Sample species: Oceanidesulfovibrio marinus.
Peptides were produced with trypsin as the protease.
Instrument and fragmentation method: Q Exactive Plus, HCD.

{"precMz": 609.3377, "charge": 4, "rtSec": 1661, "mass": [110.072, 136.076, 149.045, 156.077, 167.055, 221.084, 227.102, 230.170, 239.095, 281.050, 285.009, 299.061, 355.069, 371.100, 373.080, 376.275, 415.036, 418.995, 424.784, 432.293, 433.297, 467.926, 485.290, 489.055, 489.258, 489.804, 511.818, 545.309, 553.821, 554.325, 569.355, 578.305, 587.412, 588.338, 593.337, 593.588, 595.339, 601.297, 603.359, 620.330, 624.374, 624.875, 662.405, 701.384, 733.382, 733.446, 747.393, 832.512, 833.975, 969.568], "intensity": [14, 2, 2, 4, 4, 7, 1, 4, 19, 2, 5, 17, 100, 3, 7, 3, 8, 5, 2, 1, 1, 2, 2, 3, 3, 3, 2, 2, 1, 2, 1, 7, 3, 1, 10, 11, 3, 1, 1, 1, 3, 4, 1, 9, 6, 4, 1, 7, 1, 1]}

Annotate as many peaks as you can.
110.07 is immonium H, 136.08 is immonium Y, 230.17 is whole tag, 376.28 is y1, 424.78 is y3 2+, 485.29 is b7 2+, 489.26 is y8 3+, 588.34 is y6-CH4SO 2+, 593.34 is precursor-CH4SO 4+, 593.59 is precursor-CH4SO 4+ iso1, 620.33 is y6 2+, 662.41 is b4, 701.38 is y8-CH4SO 2+, 733.38 is y8 2+, 733.45 is b5, 832.51 is b6, 969.57 is b7

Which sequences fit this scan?
(tmt)-VGYIAVHPEM(ox)EDK(tmt)DK(tmt) (prob. 99%)